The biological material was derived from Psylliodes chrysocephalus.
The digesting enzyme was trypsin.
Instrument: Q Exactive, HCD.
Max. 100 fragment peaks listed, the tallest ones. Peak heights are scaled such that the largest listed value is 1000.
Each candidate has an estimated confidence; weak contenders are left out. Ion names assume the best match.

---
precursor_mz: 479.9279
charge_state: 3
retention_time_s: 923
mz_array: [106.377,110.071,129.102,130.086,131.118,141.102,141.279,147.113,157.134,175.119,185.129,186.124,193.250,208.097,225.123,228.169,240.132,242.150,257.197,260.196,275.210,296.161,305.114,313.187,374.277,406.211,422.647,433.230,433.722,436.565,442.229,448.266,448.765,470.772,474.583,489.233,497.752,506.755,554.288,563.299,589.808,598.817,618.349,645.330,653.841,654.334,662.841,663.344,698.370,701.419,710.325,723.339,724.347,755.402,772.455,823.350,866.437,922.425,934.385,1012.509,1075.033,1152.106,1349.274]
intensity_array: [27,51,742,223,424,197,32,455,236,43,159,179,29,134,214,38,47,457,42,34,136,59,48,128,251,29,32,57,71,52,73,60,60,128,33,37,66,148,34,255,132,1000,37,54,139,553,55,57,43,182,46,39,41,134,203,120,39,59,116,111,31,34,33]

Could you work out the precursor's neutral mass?
That works out to 1436.762 Da: (m/z − 1.00728) × 3.

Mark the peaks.
ion	m/z
y1	147.113
y2	275.210
y3	374.277
y5	618.349
y6	755.402
y7^2	442.229
y8	1012.509
y8^2	506.755
y9^2	563.299
y10^2	598.817
y11^2	662.841
b2	242.150
b3	313.187
y1-H2O	129.102
y1-NH3	130.086
y2-H2O	257.197
y7-NH3	866.437
y7-H2O^2	433.230
y7-NH3^2	433.722
y8-H2O^2	497.752
y9-H2O^2	554.288
y10-H2O^2	589.808
y11-H2O^2	653.841
y11-NH3^2	654.334
b2-NH3	225.123
b3-NH3	296.161
int AL-CO	157.134
int AL	185.129
int VK	228.169
Imm-H	110.071
y11^2 M+1	663.344

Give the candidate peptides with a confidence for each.
- LQALEQHEDVKK [almost certain, 99%]

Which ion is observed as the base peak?
The peak at m/z 598.817 is assigned to y10^2, which represents the last 10 residues (ALEQHEDVKK), charge 2+.

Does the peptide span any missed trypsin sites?
After K11; 1 in total.

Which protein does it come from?
Titin (PSYICH_LOCUS13344, A0A9P0D1M7), residues 2714 to 2725.

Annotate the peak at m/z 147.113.
m/z: 147.113 | Ion: y1 | Description: the last residue (K), charge 1+